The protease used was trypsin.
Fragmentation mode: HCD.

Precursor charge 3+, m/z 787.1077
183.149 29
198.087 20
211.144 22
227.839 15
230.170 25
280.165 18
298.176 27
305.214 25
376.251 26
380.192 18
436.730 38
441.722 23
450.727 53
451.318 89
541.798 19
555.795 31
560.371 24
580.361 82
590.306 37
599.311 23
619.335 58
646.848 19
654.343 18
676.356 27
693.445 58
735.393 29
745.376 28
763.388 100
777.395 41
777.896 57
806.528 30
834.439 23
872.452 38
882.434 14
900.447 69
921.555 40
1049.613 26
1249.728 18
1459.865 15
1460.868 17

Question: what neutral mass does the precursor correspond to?
Mass (neutral) 2358.301 Da, computed as (m/z − 1.00728) × 3.

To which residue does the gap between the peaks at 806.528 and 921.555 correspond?
Between the peaks lies a gap of 115.027, matching aspartate (D), for which the residue mass is 115.027.

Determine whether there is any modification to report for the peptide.
The answer is yes: a TMTpro tag on the N-terminus and a TMTpro tag on K16.

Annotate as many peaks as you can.
183.149 -> internal PL-CO, 211.144 -> internal PL, 280.165 -> internal PLS-H2O, 298.176 -> internal PLS, 305.214 -> cleaved tag, 376.251 -> b1, 441.722 -> b6-H2O(2+), 450.727 -> b6(2+), 451.318 -> y1, 555.795 -> b8(2+), 580.361 -> y2, 590.306 -> b9-H2O(2+), 599.311 -> b9(2+), 619.335 -> b3, 646.848 -> b10-H2O(2+), 654.343 -> internal PLSLQD, 676.356 -> b4, 693.445 -> y3, 735.393 -> a5, 745.376 -> b5-H2O, 763.388 -> b5, 777.395 -> b12(2+), 777.896 -> b12(2+) isotope, 806.528 -> y4, 872.452 -> a6, 882.434 -> b6-H2O, 900.447 -> b6, 921.555 -> y5, 1049.613 -> y6, 1249.728 -> y8, 1459.865 -> y10, 1460.868 -> y10 isotope

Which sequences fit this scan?
[TMTpro]-AQDGSHPLSLQDLIEK[TMTpro]
Confidence in the match: 0.99
Close rivals: n/a

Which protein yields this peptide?
Protein transport protein Sec31A (SEC31A, O94979), residues 708 to 723.

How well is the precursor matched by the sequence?
Theoretical m/z 787.1086; mass error -1.2 ppm.

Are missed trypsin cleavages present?
No.